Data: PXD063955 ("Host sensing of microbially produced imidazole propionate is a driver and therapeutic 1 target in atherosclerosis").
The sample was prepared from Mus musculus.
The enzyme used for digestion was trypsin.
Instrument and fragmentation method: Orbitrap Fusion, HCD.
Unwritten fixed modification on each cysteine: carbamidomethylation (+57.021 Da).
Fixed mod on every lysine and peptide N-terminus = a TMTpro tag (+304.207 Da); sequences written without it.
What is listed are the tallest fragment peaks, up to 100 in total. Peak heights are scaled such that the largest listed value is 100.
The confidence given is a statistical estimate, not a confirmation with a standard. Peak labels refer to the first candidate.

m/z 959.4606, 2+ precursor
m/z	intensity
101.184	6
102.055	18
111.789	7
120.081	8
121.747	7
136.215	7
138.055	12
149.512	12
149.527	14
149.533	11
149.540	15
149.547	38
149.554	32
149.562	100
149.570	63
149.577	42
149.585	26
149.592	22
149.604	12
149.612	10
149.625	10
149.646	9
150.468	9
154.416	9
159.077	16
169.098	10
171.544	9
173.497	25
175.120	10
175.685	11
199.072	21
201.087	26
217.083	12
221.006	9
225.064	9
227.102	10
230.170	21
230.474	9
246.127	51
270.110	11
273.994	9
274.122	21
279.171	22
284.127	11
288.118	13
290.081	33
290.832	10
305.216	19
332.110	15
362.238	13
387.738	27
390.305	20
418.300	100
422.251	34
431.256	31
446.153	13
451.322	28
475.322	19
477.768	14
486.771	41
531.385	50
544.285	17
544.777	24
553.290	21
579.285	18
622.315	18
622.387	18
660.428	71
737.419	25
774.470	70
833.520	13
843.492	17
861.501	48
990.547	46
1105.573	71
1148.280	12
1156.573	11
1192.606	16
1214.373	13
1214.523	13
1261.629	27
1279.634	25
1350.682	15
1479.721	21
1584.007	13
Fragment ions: {"y2 +LF": 279.171, "b1 +I": 418.300, "b2 +L": 531.385, "b3 +E": 660.428, "b4 +N": 774.470, "b5 +S": 861.501, "b6 +E": 990.547, "b7 +D": 1105.573, "b8 +S": 1192.606, "b9 +S": 1279.634, "b10 +A": 1350.682, "b11 +E": 1479.721, "b5-H2O": 843.492, "b9-H2O": 1261.629, "a1": 390.305, "int SAE-H2O": 270.110, "int SAE": 288.118, "int SED": 332.110, "int NSED": 446.153, "immonium E": 102.055, "immonium F": 120.081, "tag ion": 305.216}
Call: ILENSEDSSAECLF 99%
Molecular formula: C75[13C]7H129N17[15N]2O31S
Precursor mass error: +3.6 ppm
Cleavages seen: 12 of 13
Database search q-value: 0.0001
Source protein: Lymphocyte-specific helicase (Hells, Q60848)
Species: Mus musculus
Residues whose order the peaks leave open: L13-F14